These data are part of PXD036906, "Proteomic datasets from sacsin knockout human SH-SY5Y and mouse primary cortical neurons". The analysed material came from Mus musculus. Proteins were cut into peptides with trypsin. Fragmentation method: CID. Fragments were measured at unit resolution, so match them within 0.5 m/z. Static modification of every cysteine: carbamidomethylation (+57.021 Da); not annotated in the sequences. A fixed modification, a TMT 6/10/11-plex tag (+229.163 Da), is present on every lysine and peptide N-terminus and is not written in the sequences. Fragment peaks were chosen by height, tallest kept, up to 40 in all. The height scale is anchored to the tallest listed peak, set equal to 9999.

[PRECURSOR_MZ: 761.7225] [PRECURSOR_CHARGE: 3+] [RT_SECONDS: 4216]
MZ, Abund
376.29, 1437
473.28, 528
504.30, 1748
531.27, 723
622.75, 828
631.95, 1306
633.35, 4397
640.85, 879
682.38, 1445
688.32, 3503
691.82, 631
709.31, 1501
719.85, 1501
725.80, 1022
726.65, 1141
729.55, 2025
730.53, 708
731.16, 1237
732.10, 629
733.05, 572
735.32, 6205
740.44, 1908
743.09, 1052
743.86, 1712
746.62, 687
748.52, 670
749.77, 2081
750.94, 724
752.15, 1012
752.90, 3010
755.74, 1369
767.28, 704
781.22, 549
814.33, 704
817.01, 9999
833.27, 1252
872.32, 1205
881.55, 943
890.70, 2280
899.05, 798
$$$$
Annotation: b15-H2O++ = 817.01; y3 = 633.35; b12-H2O++ or a6 = 688.32; b16++ or y6 = 890.70; y2 = 504.30; y1 = 376.29; precursor-H2O+++ = 755.74; b11-H2O++ = 631.95; y5 = 833.27; b13++ = 725.80; b16-H2O++ = 881.55; b11++ = 640.85; b14-H2O++ = 767.28; b3 = 473.28
Proposed peptides:
  SVGADGTDCTSIGTVEQK, 0.90
Monoisotopic mass: 2282.1466 Da
Matched intensity: 47%
Bonds covered: 6 of 17
Protein match: Death-inducer obliterator 1 (Dido1, Q8C9B9)
Protein positions: 339-356